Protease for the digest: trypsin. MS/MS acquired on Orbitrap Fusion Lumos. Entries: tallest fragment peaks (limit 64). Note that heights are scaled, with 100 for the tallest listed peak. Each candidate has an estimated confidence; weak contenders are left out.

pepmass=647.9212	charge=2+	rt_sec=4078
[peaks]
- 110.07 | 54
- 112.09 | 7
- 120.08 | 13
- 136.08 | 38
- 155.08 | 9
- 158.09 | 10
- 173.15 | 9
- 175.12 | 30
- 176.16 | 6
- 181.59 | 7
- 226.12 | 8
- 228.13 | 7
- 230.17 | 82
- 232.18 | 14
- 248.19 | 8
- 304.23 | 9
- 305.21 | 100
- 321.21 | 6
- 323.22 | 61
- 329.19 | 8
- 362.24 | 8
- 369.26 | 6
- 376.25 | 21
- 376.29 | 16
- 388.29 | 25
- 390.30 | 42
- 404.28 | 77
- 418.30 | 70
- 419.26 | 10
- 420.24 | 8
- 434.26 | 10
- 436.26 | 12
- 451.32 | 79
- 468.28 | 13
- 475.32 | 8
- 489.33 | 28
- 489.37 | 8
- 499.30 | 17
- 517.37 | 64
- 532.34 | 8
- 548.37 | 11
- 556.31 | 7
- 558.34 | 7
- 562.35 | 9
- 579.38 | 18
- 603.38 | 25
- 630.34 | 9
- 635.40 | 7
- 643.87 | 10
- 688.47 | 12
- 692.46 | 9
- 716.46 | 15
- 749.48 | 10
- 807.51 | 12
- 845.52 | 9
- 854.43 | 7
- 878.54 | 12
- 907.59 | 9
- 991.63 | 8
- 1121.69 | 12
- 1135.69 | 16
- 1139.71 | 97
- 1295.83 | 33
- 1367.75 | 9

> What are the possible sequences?
(tmtpro)-LAGGLQK(tmtpro)
Estimated probability: 99%

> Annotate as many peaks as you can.
451.32,y1 +K(tmtpro)
579.38,y2 +Q
692.46,y3 +L
749.48,y4 +G
418.30,b1 +(tmtpro)-L
489.33,b2 +A
603.38,b4 +GG
716.46,b5 +L
562.35,y2-NH3
390.30,a1
688.47,a5
228.13,int. GGL
305.21,tag ion

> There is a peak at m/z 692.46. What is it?
You are looking at y3 at m/z 692.46, which corresponds to the last 3 residues (LQK), charge 1+.

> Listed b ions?
b1, b2, b4 and b5.